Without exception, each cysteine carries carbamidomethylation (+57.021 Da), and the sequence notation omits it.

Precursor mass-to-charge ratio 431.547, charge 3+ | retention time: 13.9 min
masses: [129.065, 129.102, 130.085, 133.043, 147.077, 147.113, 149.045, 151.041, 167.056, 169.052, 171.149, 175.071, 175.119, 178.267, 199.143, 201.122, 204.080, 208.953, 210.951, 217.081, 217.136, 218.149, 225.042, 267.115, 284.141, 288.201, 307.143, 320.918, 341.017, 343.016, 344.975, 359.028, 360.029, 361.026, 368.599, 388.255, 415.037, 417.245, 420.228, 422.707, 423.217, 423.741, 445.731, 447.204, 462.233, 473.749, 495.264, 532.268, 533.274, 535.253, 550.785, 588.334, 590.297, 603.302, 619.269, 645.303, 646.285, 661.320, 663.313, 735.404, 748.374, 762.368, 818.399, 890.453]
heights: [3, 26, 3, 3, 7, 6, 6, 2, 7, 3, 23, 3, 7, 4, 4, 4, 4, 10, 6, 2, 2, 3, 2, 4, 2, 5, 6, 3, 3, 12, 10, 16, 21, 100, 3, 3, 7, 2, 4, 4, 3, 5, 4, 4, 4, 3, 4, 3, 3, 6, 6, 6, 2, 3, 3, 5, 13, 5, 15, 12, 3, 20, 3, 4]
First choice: SSEVKTEDELR
Match confidence: 90%
Lower-ranked matches: none
PTMs: none | Elemental formula: C52H89N15O23 | Monoisotopic mass: 1291.6256 Da | Share of listed intensity explained: 15% | Backbone bonds with an ion: 10 of 10 | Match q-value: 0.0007 | Protein: Methylglutaconyl-CoA hydratase, mitochondrial (Auh, Q9JLZ3) | Species: Mus musculus | Observed mass: 1291.619 Da | Cleavage: one end was not made by the enzyme | Order taken from the database: none
Matched peaks: 762.368 is y6 | 175.119 is y1 | 147.077 is a2 | 550.785 is y9-H2O^2 | 288.201 is y2 | 661.320 is y5 | 495.264 is y8^2 | 445.731 is y7^2 | 890.453 is y7 | 603.302 is y10^2 | 532.268 is y4 | 175.071 is b2 | 417.245 is y3

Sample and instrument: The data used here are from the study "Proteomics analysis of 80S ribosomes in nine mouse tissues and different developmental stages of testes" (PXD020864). The sample was taken from Mus musculus. Sample details: material: kidney; time: adult; extract: 80S ribosome (monosome) proteins. The protein sample was treated with trypsin for digestion. How were the spectra acquired? On Orbitrap Fusion Lumos, using HCD.